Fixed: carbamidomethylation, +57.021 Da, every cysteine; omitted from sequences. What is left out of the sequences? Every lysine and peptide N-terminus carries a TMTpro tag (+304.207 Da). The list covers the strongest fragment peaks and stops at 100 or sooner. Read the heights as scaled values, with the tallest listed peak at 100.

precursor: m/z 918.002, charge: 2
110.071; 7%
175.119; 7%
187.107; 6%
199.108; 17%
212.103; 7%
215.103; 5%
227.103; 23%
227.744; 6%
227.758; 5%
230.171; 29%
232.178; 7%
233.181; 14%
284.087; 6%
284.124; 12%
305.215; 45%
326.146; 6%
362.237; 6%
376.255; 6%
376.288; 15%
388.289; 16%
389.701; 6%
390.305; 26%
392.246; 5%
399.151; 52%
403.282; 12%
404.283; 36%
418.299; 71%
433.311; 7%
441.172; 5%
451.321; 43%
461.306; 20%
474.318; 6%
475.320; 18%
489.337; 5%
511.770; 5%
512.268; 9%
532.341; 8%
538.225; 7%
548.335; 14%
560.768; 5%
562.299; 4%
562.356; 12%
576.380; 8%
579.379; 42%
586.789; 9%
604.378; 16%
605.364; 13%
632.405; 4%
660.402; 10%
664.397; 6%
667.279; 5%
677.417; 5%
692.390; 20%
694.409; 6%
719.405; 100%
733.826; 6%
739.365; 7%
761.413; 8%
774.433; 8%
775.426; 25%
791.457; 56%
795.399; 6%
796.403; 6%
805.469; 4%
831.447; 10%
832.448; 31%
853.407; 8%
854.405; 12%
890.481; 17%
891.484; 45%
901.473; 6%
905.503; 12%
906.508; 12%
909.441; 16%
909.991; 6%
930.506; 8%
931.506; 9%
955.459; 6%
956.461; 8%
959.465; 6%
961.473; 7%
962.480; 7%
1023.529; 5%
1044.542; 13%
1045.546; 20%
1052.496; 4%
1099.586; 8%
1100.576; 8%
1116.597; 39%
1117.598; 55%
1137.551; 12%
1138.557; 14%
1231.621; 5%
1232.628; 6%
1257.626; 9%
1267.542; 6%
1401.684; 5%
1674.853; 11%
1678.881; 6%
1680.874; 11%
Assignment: LWDPNNPDQK
Confidence: 99%
Modifications: only the fixed ones | Formula: C70[13C]14H129N17[15N]4O24 | Theoretical neutral mass: 1833.9870 Da | Backbone bonds with an ion: 8 of 9 | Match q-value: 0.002 | Protein's organism: Homo sapiens | Observed mass: 1833.989 Da | Order taken from the database: P4-N5
Peak identities:
- intact tag, 305.215
- int. PNN, 326.146
- a(1), 390.305
- b(1), 418.299
- y(1)-H2O, 433.311
- int. DPNN, 441.172
- y(1), 451.321
- int. PNNPD, 538.225
- y(2)-NH3, 562.356
- a(2), 576.380
- y(2), 579.379
- b(2), 604.378
- y(3), 694.409
- b(3), 719.405
- y(4)-NH3, 774.433
- y(4), 791.457
- y(5), 905.503
- y(5) iso1, 906.508
- b(5), 930.506
- b(5) iso1, 931.506
- b(6), 1044.542
- y(7), 1116.597
- y(8), 1231.621
- y(8) iso1, 1232.628

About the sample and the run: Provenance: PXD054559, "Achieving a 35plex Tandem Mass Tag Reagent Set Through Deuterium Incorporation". The sample originates from Homo sapiens. Sample conditions: material: cells. The proteins underwent trypsin digestion. Fragmentation mode: HCD.